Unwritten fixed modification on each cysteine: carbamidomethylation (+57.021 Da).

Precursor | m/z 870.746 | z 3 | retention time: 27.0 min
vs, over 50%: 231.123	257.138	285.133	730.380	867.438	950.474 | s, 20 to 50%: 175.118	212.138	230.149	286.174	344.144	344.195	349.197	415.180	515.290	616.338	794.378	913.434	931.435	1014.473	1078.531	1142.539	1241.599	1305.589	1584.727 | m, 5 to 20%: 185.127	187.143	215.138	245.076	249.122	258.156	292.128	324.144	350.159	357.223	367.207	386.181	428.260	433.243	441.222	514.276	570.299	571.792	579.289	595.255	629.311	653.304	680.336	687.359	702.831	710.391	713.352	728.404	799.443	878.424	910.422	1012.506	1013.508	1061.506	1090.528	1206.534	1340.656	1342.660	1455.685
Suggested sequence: TKHFTIAVEDVYQM[Oxidation]HNTSAVM[Oxidation]R
Match confidence: 98%
Mods: oxidation on M14 and oxidation on M21; Formula: C112H176N32O36S2; Calculated monoisotopic mass: 2609.2366 Da; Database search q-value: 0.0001; From protein: tRNA (guanosine(18)-2'-O)-methyltransferase (trmH, A5F9W1); Precursor neutral mass: 2609.216 Da; Residues whose order the peaks leave open: T1-K2, T5-I6, V8-D10, V11-Y12, Q13-M14, S18-M21
Fragment ions: 175.118 y1 | 212.138 b2-H2O | 230.149 b2 | 258.156 y2-CH4SO | 286.174 int TIA | 344.144 int VED | 349.197 b3-H2O | 357.223 y3-CH4SO | 367.207 b3 | 386.181 int HFT | 415.180 int AVED | 428.260 y4-CH4SO | 433.243 int FTIA | 514.276 b4 | 515.290 y5-CH4SO | 571.792 b10^2 | 579.289 y5 | 595.255 y10-NH3^2 | 616.338 y6-CH4SO | 680.336 y6 | 710.391 b6-H2O | 728.404 b6 | 730.380 y7-CH4SO | 794.378 y7 | 799.443 b7 | 867.438 y8-CH4SO | 913.434 y8-H2O | 931.435 y8 | 1014.473 y9-CH4SO | 1206.534 y10 | 1305.589 y11-CH4SO

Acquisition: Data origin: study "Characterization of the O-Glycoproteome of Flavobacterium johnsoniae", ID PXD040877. Organism: Flavobacterium johnsoniae UW101. The sample: strain: UW101; material: soluble fraction; extract: SDS-PAGE gel bands, trypsin digest. Proteolysis: trypsin. MS/MS acquired on Orbitrap Fusion Lumos.